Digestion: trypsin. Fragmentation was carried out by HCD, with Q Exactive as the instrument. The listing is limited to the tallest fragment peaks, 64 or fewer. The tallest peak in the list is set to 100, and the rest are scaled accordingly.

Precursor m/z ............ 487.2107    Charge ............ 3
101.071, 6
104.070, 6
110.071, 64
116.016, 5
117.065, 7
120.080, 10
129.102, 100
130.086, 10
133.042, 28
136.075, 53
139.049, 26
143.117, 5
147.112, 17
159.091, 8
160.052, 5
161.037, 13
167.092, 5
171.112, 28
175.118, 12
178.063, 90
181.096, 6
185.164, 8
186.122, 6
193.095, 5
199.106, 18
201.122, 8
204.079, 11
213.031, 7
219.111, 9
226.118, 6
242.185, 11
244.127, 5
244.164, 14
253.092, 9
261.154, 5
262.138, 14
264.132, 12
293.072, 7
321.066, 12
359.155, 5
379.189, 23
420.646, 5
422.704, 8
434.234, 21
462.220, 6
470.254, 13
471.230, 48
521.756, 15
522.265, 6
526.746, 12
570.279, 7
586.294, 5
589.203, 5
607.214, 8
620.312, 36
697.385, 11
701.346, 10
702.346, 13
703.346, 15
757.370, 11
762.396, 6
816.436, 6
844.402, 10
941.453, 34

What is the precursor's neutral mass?
1458.610 Da [(m/z − 1.00728) × 3].

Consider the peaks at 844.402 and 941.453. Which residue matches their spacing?
The spacing of 97.051 matches proline (P), whose residue mass is 97.053.

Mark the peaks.
175.118 y1, 434.234 y4, 620.312 y5, 757.370 y6, 379.189 y6++, 844.402 y7, 422.704 y7++, 941.453 y8, 471.230 y8++, 521.756 y9++, 570.279 y10++, 321.066 b2, 462.220 y8-H2O++, 133.042 a1, 293.072 a2, 110.071 H immonium, 159.091 W immonium

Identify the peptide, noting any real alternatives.
C[Carbamidomethyl]C[Carbamidomethyl]PTPSHWSATR
Posterior probability: 99%

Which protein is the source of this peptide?
Multifunctional protein CAD (CAD, P27708), residues 91 to 102.

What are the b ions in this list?
b2.

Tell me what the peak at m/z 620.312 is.
At m/z 620.312: y5, corresponding to the last 5 residues (WSATR), charge 1+.

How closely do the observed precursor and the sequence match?
By calculation the m/z is 487.2117, which means an error of -2.0 ppm.